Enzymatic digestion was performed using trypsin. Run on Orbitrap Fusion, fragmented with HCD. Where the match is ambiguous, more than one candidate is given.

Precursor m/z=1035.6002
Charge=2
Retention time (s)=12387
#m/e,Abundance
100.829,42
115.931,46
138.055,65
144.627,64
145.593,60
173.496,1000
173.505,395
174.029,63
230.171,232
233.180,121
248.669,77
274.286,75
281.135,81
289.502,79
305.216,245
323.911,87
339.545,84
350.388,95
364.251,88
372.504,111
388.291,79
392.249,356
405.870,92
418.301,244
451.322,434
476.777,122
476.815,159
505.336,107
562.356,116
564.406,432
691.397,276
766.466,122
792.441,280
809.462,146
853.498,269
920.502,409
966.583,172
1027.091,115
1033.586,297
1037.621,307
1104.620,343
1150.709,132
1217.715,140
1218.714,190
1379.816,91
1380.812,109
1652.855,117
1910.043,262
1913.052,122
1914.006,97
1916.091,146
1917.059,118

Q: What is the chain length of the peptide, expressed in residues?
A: Length: 14 residues.

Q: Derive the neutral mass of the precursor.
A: From (m/z − 1.00728) × 2 we get 2069.186 Da.

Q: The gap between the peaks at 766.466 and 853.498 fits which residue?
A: Gap: 87.032 | Match: serine (S) | Residue mass: 87.032

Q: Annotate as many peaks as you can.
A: cleaved tag = 305.216, a1 = 364.251, b1 = 392.249, y1 = 451.322, b2 = 505.336, b3 = 562.356, y2 = 564.406, b4 = 691.397, y4 = 766.466, b5 = 792.441, y5 = 853.498, b6 = 920.502, y6 = 966.583, prec-NH3^2 = 1027.091, b7 = 1033.586, y7 = 1037.621, b8 = 1104.620, y8 = 1150.709, b9 = 1217.715, b9 isotope = 1218.714, y10 = 1379.816, y10 isotope = 1380.812

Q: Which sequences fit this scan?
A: (tmtpro)-SLGETQLALSSDLK(tmtpro) 0.99

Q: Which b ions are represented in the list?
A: b1, b2, b3, b4, b5, b6, b7, b8 and b9.